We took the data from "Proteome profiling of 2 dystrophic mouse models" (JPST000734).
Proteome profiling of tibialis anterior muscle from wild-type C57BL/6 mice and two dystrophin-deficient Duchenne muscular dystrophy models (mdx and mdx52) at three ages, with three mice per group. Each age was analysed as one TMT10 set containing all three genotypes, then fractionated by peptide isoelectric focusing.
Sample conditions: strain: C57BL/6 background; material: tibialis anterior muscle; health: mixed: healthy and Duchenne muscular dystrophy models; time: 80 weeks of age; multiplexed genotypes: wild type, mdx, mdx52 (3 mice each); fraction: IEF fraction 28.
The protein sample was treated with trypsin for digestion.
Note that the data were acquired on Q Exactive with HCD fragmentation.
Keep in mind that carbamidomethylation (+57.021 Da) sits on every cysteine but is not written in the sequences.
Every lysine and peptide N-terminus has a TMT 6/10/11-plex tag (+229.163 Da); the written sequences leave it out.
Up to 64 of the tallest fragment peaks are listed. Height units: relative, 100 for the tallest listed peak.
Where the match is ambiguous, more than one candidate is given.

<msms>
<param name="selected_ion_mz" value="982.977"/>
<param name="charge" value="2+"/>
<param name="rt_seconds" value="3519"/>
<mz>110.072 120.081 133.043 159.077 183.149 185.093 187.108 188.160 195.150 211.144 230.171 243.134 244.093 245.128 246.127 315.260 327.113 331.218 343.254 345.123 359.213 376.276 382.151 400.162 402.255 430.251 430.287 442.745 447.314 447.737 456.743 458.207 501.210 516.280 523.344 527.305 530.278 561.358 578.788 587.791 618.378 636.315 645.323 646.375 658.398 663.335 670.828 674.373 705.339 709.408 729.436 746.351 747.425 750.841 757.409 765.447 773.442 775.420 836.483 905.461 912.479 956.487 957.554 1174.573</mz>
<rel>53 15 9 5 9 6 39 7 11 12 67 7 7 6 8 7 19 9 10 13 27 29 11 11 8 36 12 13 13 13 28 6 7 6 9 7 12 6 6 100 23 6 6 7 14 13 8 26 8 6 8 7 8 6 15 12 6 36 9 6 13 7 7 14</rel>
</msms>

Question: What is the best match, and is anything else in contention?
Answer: {"EAPFTHFDPSCLFPA": "99%"}

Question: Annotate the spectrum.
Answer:
110.072 immonium H
120.081 immonium F
133.043 immonium C(cam)
185.093 PS internal
187.108 y2
230.171 whole tag
245.128 PF internal
327.113 PSC-H2O internal
331.218 a1
345.123 PSC internal
359.213 b1
400.162 HFD internal
402.255 a2
430.251 b2
458.207 PSCL internal
501.210 THFD internal
527.305 b3
530.278 b7(2+)
578.788 b8-H2O(2+)
587.791 b8(2+)
636.315 b9(2+)
646.375 a4
670.828 b10-H2O(2+)
674.373 b4
747.425 a5
750.841 b11-H2O(2+)
757.409 b5-H2O
775.420 b5
912.479 b6
1174.573 b8

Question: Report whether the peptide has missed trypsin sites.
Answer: None present.

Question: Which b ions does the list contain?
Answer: b1, b2, b3, b4, b5, b6, b7, b8 and b9.

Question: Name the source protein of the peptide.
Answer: Carbonic anhydrase 3 (Ca3, P16015), residues 172 to 186.

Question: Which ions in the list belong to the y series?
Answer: y2.